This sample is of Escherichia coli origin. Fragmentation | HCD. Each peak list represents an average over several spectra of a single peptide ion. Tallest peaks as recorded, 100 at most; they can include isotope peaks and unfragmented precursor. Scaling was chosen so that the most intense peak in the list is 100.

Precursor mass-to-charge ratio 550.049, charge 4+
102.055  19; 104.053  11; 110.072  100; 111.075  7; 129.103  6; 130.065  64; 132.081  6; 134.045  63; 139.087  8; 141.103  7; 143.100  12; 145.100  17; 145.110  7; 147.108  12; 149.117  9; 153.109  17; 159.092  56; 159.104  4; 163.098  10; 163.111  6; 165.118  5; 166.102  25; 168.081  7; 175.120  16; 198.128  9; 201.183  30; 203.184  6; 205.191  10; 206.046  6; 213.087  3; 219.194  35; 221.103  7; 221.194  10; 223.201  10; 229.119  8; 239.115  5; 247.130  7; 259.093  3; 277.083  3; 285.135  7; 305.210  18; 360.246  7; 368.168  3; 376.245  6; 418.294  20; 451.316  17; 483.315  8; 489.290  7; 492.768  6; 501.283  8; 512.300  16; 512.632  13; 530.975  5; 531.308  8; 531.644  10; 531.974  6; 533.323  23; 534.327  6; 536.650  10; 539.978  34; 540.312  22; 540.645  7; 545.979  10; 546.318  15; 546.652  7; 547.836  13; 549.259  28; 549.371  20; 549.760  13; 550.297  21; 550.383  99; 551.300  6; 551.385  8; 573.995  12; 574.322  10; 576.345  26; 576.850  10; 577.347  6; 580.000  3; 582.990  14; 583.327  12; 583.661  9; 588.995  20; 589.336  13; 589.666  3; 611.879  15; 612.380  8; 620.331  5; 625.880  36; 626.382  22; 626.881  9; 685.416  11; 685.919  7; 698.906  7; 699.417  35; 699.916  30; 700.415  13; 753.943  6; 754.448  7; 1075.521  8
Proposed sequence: (itraq8)-IDK(itraq8)EGVFHTEWLD (confidence 99%)
Modifications: an iTRAQ 8-plex tag on the N-terminus and an iTRAQ 8-plex tag on K3
Monoisotopic mass: 2196.1676 Da
Matched intensity: 42%
Cleavages seen: 12 of 12
Protein match: 6-phosphogluconate dehydrogenase, decarboxylating (gnd, P00350)
Species: Escherichia coli
Order not fixed by the main ion series: none
Fragment matches:
mz,ion
134.045,y1
247.130,y2
418.294,b1
533.323,b2
483.315,b3 2+
547.836,b4 2+
576.345,b5 2+
625.880,b6 2+
699.417,b7 2+
512.300,b8 3+
545.979,b9 3+
588.995,b10 3+
229.119,y2-H2O
102.055,Imm-E
110.072,Imm-H
159.092,Imm-W
305.210,cleaved tag
111.075,Imm-H isotope
512.632,b8 3+ isotope
534.327,b2 isotope
546.318,b9 3+ isotope
546.652,b9 3+ 2nd isotope
576.850,b5 2+ isotope
577.347,b5 2+ 2nd isotope
589.336,b10 3+ isotope
589.666,b10 3+ 2nd isotope
626.382,b6 2+ isotope
626.881,b6 2+ 2nd isotope
699.916,b7 2+ isotope
700.415,b7 2+ 2nd isotope